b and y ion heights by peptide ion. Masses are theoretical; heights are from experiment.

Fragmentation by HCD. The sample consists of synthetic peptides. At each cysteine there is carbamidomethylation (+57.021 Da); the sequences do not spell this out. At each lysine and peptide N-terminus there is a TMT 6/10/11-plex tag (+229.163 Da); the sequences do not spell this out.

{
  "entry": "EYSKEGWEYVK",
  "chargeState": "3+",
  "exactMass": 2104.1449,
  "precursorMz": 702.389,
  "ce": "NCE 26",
  "ions": [[734.380,1000,"b8++"],[548.308,720,"b5++"],[638.407,630,"y3"],[376.276,600,"y1"],[815.911,550,"b9++"],[669.858,540,"b7++"],[873.977,490,"y10++"],[865.445,450,"b10++"],[767.450,400,"y4"],[1010.551,360,"y6"],[576.819,330,"b6++"],[475.344,310,"y2"],[792.445,300,"y9++"],[359.213,270,"b1"],[483.787,130,"b4++"],[953.529,130,"y5"],[522.276,120,"b2"],[748.929,90,"y8++"],[1139.593,90,"y7"]]
}

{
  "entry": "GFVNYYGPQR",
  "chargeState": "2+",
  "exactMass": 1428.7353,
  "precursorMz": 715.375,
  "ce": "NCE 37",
  "ions": [[647.371,1000,"b4"],[175.119,620,"y1"],[810.435,620,"b5"],[434.260,490,"b2"],[533.328,360,"b3"],[287.192,340,"b1"],[973.498,320,"b6"],[1030.520,310,"b7"],[457.252,250,"y4"],[897.421,250,"y7"],[620.315,180,"y5"],[996.490,160,"y8"],[400.230,140,"y3"],[783.378,120,"y6"],[1143.558,110,"y9"],[303.178,30,"y2"]]
}

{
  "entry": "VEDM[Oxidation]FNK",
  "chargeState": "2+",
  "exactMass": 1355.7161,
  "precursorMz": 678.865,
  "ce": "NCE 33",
  "ions": [[573.308,1000,"b3"],[329.239,455,"b1"],[376.276,273,"y1"],[458.281,273,"b2"],[490.319,182,"y2"],[637.387,182,"y3"],[784.422,182,"y4"]]
}

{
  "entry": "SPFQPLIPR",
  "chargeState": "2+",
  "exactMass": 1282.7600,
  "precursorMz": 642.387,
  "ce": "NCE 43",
  "ions": [[689.382,1000,"b4"],[317.202,630,"b1"],[967.572,570,"y8"],[272.172,530,"y2"],[561.323,420,"b3"],[595.393,400,"y5"],[175.119,390,"y1"],[899.519,300,"b6"],[385.256,110,"y3"],[786.435,70,"b5"],[723.451,60,"y6"],[870.520,60,"y7"],[1012.603,60,"b7"],[414.255,40,"b2"]]
}

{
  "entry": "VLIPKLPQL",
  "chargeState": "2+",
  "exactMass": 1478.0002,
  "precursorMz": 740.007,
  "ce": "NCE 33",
  "ions": [[555.407,1000,"b3"],[561.904,860,"b6++"],[442.323,660,"b2"],[924.608,640,"y6"],[329.239,570,"b1"],[674.460,340,"b8++"],[357.213,260,"y3"],[505.362,190,"b5++"],[1150.776,130,"y8"],[1037.692,100,"y7"],[1122.802,60,"b6"],[462.808,30,"y6++"],[470.297,30,"y4"],[610.431,30,"b7++"],[1009.717,30,"b5"],[260.160,20,"y2"],[827.555,20,"y5"],[519.350,10,"y7++"]]
}

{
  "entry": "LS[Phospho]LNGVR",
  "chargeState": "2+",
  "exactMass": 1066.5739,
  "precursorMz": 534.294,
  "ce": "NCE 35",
  "ions": [[175.119,1000,"y1"],[331.209,690,"y3"],[343.254,290,"b1"],[558.336,260,"y5"],[445.252,100,"y4"],[510.253,80,"b2"],[274.187,70,"y2"],[794.401,60,"b5"],[737.380,40,"b4"],[893.469,40,"b6"]]
}